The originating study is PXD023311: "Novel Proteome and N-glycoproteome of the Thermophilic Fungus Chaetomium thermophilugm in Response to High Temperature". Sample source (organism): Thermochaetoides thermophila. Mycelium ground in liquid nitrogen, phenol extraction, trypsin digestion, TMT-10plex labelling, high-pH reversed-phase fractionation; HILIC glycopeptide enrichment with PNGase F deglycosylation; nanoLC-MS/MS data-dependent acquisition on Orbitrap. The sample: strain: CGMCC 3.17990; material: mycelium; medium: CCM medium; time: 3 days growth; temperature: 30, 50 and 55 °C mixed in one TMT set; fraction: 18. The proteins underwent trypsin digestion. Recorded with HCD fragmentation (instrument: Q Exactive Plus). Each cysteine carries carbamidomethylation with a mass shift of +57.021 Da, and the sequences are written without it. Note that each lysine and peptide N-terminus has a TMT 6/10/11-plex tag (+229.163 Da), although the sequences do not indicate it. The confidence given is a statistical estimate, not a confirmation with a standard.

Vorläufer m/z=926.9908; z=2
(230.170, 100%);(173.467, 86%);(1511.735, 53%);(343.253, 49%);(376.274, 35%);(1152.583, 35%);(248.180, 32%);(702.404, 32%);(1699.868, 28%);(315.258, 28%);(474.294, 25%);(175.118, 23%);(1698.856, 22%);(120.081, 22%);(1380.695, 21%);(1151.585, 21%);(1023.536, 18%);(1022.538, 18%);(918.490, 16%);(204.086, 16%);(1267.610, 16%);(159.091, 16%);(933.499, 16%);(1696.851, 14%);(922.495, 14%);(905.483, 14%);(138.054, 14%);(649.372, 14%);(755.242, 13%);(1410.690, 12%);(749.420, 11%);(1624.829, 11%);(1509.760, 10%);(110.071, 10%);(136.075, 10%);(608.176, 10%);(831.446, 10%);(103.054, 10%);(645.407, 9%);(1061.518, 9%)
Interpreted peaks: 175.118 (y1), 1022.538 (y9), 1151.585 (y10), 343.253 (b1), 474.294 (b2), 702.404 (b4), 831.446 (b5), 315.258 (a1), 120.081 (Imm-F), 159.091 (Imm-W), 230.170 (intact tag), 1023.536 (y9 isotope)
First choice: IMLDETWSFGVLGR (prob. 0.90)
PTMs: only the fixed ones; Calculated mass: 1851.9756 Da; Bond coverage: 5 of 13; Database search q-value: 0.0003; Measured neutral mass: 1851.967 Da